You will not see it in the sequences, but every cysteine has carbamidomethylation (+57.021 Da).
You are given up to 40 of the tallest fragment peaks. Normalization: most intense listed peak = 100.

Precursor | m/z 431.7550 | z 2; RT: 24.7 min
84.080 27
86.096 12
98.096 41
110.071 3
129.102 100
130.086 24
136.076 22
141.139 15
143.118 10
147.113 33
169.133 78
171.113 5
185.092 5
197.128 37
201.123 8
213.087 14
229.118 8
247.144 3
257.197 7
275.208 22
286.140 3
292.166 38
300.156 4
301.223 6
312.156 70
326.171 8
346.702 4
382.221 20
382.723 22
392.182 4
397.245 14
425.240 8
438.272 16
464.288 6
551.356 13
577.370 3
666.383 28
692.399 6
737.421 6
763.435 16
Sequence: none found

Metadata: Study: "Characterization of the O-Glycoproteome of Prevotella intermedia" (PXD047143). The specimen is from Prevotella intermedia ATCC 25611 = DSM 20706. Sample details: strain: ATCC 25611. Proteolytic enzyme: trypsin. The instrument was Orbitrap Fusion Lumos.